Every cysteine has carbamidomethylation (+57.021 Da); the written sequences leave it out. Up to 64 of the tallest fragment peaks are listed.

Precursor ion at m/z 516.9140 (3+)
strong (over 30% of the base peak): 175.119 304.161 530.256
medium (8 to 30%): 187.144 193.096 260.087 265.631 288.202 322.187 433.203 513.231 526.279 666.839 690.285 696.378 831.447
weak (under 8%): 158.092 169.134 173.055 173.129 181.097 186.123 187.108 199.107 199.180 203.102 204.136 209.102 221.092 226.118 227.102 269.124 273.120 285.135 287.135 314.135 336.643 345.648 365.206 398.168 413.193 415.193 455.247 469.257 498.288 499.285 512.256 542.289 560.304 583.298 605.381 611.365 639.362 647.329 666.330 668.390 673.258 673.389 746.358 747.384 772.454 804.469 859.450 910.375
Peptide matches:
- IAHFGIGYCPEER [99%]
Modifications: only the fixed ones; Chemical formula: C69H101N19O20S; Theoretical neutral mass: 1547.7191 Da; Precursor mass error: +0.7 ppm; Protein: Leucine/isoleucine/valine transporter subunit, ATP-binding component of ABC superfamily (livF5, Q1LHI5); Residues: 80-92
Identified fragments:
- 158.09: y1-NH3+
- 175.12: y1+
- 193.10: int GY-CO
- 199.11: int PE-CO
- 209.10: int AH
- 221.09: int GY
- 227.10: int PE
- 265.63: y4++
- 285.14: int HF
- 287.14: y2-NH3+
- 304.16: y2+
- 322.19: b3+
- 336.64: y5-H2O++
- 345.65: y5++
- 413.19: int AHFG
- 415.19: y3-H2O+
- 433.20: y3+
- 469.26: b4+
- 513.23: y4-NH3+
- 526.28: b5+
- 530.26: y4+
- 611.37: a6+
- 639.36: b6+
- 668.39: a7+
- 673.26: y5-NH3+
- 690.29: y5+
- 696.38: b7+
- 831.45: a8+
- 859.45: b8+
- 910.38: y7+

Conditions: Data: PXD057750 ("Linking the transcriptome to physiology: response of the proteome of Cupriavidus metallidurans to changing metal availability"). The sample was sourced from Cupriavidus metallidurans CH34. Ultrasonication, ultracentrifugation into soluble and membrane fractions, SP3 digestion with trypsin/Lys-C, C18 cleanup; 180 min nanoLC gradient, Orbitrap Exploris 480 with FAIMS, label-free. The digesting enzyme was trypsin. Mass spectrometer Orbitrap Exploris 480, fragmentation HCD.